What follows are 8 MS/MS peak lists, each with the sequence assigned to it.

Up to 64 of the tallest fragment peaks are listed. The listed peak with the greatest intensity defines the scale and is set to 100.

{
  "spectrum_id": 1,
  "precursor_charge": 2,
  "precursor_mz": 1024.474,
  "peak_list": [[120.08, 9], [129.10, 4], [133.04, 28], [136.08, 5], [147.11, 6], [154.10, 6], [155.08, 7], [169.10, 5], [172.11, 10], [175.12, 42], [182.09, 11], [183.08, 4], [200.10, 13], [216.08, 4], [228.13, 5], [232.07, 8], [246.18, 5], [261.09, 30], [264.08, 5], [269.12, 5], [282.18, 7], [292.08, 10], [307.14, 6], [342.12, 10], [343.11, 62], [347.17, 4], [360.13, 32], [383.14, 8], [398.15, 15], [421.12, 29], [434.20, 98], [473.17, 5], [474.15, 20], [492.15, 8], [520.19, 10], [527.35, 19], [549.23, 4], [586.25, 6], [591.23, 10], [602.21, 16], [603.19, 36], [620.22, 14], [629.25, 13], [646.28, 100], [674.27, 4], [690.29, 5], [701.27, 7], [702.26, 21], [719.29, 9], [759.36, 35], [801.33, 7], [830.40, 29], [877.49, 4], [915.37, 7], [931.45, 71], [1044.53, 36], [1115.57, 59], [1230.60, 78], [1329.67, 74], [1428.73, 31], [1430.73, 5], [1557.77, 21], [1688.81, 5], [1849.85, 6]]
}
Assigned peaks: 175.12 (y1) | 347.17 (y3) | 434.20 (y4) | 549.23 (y5) | 646.28 (y6) | 759.36 (y7) | 830.40 (y8) | 931.45 (y9) | 1044.53 (y10) | 1115.57 (y11) | 1230.60 (y12) | 1329.67 (y13) | 1428.73 (y14) | 1557.77 (y15) | 1688.81 (y16) | 200.10 (b2) | 360.13 (b3) | 620.22 (b5) | 719.29 (b6) | 629.25 (y6-NH3) | 182.09 (b2-H2O) | 183.08 (b2-NH3) | 342.12 (b3-H2O) | 343.11 (b3-NH3) | 473.17 (b4-H2O) | 474.15 (b4-NH3) | 602.21 (b5-H2O) | 603.19 (b5-NH3) | 701.27 (b6-H2O) | 702.26 (b6-NH3) | 801.33 (b7-NH3) | 915.37 (b8-H2O) | 172.11 (a2) | 232.07 (internal AC[Carbamidomethyl]) | 261.09 (internal ME) | 264.08 (internal C[Carbamidomethyl]M-CO) | 282.18 (internal ALP) | 292.08 (internal C[Carbamidomethyl]M) | 421.12 (internal C[Carbamidomethyl]ME) | 520.19 (internal C[Carbamidomethyl]MEV) | 133.04 (immonium C(cam))
Sequence: QAC[Carbamidomethyl]MEVVDAITALPDSGDR
Confidence in the match: secure, 99%
Matched intensity: 88%
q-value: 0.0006
Order not fixed by the main ion series: Q1-A2, G17-D18

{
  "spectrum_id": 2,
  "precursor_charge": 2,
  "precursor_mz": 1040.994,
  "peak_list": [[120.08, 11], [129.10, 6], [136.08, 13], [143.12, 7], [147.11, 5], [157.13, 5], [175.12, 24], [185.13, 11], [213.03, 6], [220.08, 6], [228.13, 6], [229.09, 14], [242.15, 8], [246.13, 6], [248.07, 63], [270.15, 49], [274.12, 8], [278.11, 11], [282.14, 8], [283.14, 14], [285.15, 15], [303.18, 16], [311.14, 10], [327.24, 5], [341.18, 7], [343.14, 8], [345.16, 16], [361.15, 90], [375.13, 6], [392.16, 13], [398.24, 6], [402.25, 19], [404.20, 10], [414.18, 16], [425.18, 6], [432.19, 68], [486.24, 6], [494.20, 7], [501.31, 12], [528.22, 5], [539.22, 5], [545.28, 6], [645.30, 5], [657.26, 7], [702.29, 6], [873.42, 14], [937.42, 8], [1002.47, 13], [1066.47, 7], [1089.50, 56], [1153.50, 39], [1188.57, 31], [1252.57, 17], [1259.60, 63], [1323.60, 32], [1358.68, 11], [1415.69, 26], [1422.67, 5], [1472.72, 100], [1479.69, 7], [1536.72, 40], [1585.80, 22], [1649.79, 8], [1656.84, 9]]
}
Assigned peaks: 175.12 (y1) | 303.18 (y2) | 402.25 (y3) | 501.31 (y4) | 937.42 (y7) | 1066.47 (y8) | 1153.50 (y9) | 1252.57 (y10) | 1323.60 (y11) | 1422.67 (y12) | 1479.69 (y13) | 1536.72 (y14) | 1649.79 (y15) | 248.07 (b2) | 361.15 (b3) | 432.19 (b4) | 545.28 (b5) | 873.42 (y7-CH4SO) | 1002.47 (y8-CH4SO) | 1089.50 (y9-CH4SO) | 1188.57 (y10-CH4SO) | 1259.60 (y11-CH4SO) | 1358.68 (y12-CH4SO) | 1415.69 (y13-CH4SO) | 1472.72 (y14-CH4SO) | 1585.80 (y15-CH4SO) | 1656.84 (y16-CH4SO) | 343.14 (b3-H2O) | 414.18 (b4-H2O) | 220.08 (a2) | 404.20 (a4) | 157.13 (internal LA-CO) | 185.13 (internal LA) | 228.13 (internal VQ) | 242.15 (internal AIG) | 246.13 (internal C[Carbamidomethyl]L-CO) | 274.12 (internal C[Carbamidomethyl]L) | 285.15 (internal GGVA) | 345.16 (internal C[Carbamidomethyl]LA)
Sequence: SC[Carbamidomethyl]LAIGGVAVSEC[Carbamidomethyl]M[Oxidation]EVVQR
Confidence in the match: secure, 99%
Matched intensity: 79%
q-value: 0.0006
Order not fixed by the main ion series: S1-C2, C13-E15

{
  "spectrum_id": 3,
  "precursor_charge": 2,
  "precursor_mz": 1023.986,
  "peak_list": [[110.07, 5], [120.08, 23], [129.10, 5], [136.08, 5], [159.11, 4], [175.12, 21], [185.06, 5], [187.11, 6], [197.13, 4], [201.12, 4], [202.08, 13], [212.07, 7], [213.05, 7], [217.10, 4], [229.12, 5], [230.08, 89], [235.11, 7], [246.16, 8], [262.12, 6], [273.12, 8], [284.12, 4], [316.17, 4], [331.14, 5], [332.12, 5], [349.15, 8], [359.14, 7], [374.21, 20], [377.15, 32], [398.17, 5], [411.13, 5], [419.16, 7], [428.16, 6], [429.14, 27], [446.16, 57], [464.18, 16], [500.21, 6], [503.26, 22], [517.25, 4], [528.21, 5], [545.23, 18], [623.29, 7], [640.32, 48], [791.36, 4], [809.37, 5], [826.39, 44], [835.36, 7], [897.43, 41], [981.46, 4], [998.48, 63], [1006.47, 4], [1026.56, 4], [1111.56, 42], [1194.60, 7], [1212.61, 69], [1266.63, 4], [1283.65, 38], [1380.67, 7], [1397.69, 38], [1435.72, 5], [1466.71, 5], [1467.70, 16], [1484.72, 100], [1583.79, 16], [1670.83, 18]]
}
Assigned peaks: 175.12 (y1) | 246.16 (y2) | 374.21 (y3) | 503.26 (y4) | 640.32 (y5) | 826.39 (y6) | 897.43 (y7) | 998.48 (y8) | 1111.56 (y9) | 1212.61 (y10) | 1283.65 (y11) | 1397.69 (y12) | 1484.72 (y13) | 1583.79 (y14) | 1670.83 (y15) | 230.08 (b2) | 377.15 (b3) | 464.18 (b4) | 835.36 (b8) | 623.29 (y5-NH3) | 809.37 (y6-NH3) | 981.46 (y8-NH3) | 1194.60 (y10-H2O) | 1266.63 (y11-NH3) | 1380.67 (y12-NH3) | 1466.71 (y13-H2O) | 1467.70 (y13-NH3) | 212.07 (b2-H2O) | 213.05 (b2-NH3) | 359.14 (b3-H2O) | 446.16 (b4-H2O) | 545.23 (b5-H2O) | 202.08 (a2) | 349.15 (a3) | 159.11 (internal SV-CO) | 187.11 (internal SV) | 217.10 (internal FS-H2O) | 235.11 (internal FS) | 262.12 (internal NF) | 273.12 (internal SNA) | 110.07 (immonium H) | 120.08 (immonium F)
Sequence: DNFSVSNATLTAWHEQAR
Confidence in the match: secure, 99%
Matched intensity: 88%
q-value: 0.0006
Order not fixed by the main ion series: D1-N2

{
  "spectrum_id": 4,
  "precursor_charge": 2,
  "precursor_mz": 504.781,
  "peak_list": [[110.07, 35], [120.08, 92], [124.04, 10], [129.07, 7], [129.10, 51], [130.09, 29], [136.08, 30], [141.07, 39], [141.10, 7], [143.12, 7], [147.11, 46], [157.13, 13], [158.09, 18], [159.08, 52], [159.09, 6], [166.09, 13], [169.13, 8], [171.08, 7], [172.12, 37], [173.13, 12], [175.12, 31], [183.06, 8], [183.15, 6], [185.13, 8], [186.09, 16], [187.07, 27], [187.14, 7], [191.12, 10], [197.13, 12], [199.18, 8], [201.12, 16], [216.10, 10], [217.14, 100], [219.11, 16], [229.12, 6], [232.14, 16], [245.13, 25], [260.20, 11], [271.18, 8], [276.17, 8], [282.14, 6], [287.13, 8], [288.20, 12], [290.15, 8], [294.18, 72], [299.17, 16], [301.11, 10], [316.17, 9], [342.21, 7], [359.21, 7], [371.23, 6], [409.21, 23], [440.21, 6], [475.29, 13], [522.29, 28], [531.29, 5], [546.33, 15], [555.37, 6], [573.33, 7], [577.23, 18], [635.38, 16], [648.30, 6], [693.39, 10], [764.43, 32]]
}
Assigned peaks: 147.11 (y1) | 260.20 (y2) | 475.29 (y4) | 546.33 (y5) | 693.39 (y6) | 764.43 (y7) | 245.13 (b2) | 316.17 (b3) | 129.10 (y1-H2O) | 130.09 (y1-NH3) | 371.23 (y3-NH3) | 217.14 (a2) | 287.13 (internal ASQ) | 290.15 (internal AFA) | 120.08 (immonium F)
Sequence: MLAFASQLK
Confidence in the match: secure, 99%
Matched intensity: 38%
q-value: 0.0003
Order not fixed by the main ion series: M1-L2, S6-Q7

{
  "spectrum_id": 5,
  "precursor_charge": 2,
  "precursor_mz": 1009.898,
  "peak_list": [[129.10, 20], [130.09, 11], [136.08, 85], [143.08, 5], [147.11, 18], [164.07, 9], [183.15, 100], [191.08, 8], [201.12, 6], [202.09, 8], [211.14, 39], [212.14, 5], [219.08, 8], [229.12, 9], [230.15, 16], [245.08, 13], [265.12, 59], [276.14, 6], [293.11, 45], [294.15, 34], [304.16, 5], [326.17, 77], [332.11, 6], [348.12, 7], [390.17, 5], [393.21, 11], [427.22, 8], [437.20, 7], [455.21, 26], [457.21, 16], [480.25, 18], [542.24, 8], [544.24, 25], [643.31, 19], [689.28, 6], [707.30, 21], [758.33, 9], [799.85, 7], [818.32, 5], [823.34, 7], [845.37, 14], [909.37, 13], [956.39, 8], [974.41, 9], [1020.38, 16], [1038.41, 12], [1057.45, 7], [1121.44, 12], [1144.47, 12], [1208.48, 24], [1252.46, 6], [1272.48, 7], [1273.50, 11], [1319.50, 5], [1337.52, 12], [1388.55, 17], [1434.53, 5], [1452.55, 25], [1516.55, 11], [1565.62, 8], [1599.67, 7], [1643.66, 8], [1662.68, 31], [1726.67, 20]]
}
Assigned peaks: 147.11 (y1) | 294.15 (y2) | 457.21 (y3) | 544.24 (y4) | 707.30 (y5) | 909.37 (y7) | 1038.41 (y8) | 1272.48 (y10) | 1516.55 (y12) | 1726.67 (y14) | 293.11 (b2) | 390.17 (b3) | 129.10 (y1-H2O) | 130.09 (y1-NH3) | 230.15 (y2-CH4SO) | 276.14 (y2-H2O) | 393.21 (y3-CH4SO) | 480.25 (y4-CH4SO) | 643.31 (y5-CH4SO) | 758.33 (y6-CH4SO) | 845.37 (y7-CH4SO) | 974.41 (y8-CH4SO) | 1121.44 (y9-CH4SO) | 1208.48 (y10-CH4SO) | 1337.52 (y11-CH4SO) | 1452.55 (y12-CH4SO) | 1565.62 (y13-CH4SO) | 1662.68 (y14-CH4SO) | 265.12 (a2) | 326.17 (internal PLD) | 332.11 (internal DES) | 455.21 (internal EPLD) | 542.24 (internal PLDES) | 689.28 (internal PLDESM[Oxidation]) | 136.08 (immonium Y)
Sequence: YEPLDESM[Oxidation]ESDYSYM[Oxidation]K
Confidence in the match: secure, 99%
Matched intensity: 67%
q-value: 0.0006
Order not fixed by the main ion series: Y1-E2, D5-E6, S7-M8, S10-D11

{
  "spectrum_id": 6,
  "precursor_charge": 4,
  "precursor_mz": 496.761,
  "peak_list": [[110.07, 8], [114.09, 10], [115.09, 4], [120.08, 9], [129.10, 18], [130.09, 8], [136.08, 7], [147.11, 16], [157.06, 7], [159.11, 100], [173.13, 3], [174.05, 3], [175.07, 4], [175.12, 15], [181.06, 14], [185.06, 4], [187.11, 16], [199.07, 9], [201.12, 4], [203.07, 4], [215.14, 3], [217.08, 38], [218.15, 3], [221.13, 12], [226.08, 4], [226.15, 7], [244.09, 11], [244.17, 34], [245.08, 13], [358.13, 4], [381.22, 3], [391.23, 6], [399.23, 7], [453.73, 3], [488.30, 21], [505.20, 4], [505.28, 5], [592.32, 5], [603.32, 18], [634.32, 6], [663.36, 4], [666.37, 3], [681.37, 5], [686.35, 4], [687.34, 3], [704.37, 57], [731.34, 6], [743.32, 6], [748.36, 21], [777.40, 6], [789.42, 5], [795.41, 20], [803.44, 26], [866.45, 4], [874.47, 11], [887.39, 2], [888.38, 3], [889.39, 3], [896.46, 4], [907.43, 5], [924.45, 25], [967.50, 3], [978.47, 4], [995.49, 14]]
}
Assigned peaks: 175.12 (y1) | 488.30 (y4) | 603.32 (y5) | 704.37 (y6) | 803.44 (y7) | 874.47 (y8) | 187.11 (b2) | 686.35 (y6-H2O) | 687.34 (y6-NH3) | 896.46 (b18-H2O 2+) | 159.11 (a2) | 381.22 (internal ELR-H2O) | 399.23 (internal ELR)
Sequence: SVELRPGGANEAVTDANKR
Confidence in the match: probable, 90%
Matched intensity: 40%
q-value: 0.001
Order not fixed by the main ion series: S1-V2, E3-E11, A16-K18

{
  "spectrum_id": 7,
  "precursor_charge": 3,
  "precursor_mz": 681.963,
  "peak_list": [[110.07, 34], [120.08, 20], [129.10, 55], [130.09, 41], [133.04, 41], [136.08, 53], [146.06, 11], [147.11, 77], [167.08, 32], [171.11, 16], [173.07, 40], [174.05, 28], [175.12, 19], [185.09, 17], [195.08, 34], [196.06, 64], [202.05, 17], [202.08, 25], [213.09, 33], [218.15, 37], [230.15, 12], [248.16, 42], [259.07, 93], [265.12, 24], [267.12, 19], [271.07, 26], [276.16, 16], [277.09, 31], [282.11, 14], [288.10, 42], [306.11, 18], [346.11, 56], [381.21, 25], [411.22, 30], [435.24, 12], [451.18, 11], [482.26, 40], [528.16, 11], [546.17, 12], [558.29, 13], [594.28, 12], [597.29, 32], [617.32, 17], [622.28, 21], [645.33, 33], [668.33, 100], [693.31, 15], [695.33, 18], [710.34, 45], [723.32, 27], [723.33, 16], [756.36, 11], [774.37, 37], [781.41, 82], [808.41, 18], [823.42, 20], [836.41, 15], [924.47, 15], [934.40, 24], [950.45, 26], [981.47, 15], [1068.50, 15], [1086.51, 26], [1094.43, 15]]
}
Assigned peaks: 147.11 (y1) | 248.16 (y2) | 411.22 (y3) | 558.29 (y4) | 645.33 (y5) | 774.37 (y6) | 934.40 (y7) | 1094.43 (y8) | 435.24 (b4) | 723.32 (b6) | 836.41 (b7) | 950.45 (b8) | 129.10 (y1-H2O) | 130.09 (y1-NH3) | 230.15 (y2-H2O) | 756.36 (y6-H2O) | 171.11 (a2) | 695.33 (a6) | 808.41 (a7) | 622.28 (internal PVHQC[Carbamidomethyl]) | 110.07 (immonium H) | 120.08 (immonium F) | 133.04 (immonium C(cam)) | 136.08 (immonium Y)
Sequence: TPVHQC[Carbamidomethyl]LNC[Carbamidomethyl]C[Carbamidomethyl]ESFYTK
Confidence in the match: secure, 99%
Matched intensity: 36%
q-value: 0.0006
Order not fixed by the main ion series: T1-H4, Q5-C6

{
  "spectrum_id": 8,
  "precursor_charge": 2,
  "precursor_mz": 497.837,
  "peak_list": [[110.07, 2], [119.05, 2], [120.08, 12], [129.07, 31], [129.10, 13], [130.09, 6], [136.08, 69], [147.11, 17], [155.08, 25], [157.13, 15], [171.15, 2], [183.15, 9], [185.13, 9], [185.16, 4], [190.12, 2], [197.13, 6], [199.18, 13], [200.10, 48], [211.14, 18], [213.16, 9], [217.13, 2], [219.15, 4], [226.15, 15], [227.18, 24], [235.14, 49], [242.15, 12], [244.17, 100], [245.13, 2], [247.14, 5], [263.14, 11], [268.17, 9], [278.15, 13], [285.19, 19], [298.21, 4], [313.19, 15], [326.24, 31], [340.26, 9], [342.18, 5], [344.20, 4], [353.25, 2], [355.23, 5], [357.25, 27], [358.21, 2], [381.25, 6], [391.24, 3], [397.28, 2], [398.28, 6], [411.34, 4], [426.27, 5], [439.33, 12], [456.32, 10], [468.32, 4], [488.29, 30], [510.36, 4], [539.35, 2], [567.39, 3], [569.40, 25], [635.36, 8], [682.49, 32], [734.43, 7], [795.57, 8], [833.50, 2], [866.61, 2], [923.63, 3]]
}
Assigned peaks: 147.11 (y1) | 244.17 (y2) | 357.25 (y3) | 456.32 (y4) | 569.40 (y5) | 682.49 (y6) | 795.57 (y7) | 866.61 (y8) | 923.63 (y9) | 129.07 (b2) | 200.10 (b3) | 313.19 (b4) | 426.27 (b5) | 539.35 (b6) | 129.10 (y1-H2O) | 130.09 (y1-NH3) | 226.15 (y2-H2O) | 285.19 (a4) | 398.28 (a5) | 242.15 (internal GAL) | 298.21 (internal ALL) | 326.24 (internal LLV) | 340.26 (internal LLL) | 355.23 (internal GALL) | 439.33 (internal LLLV)
Sequence: AGALLLVLPK
Confidence in the match: secure, 99%
Matched intensity: 53%
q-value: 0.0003
Order not fixed by the main ion series: none

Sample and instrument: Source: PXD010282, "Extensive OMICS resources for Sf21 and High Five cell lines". Species in the dataset: Spodoptera frugiperda and Trichoplusia ni. Digest: trypsin. Multiply charged fragments may be listed at their singly charged m/z, since the data were charge-deconvoluted.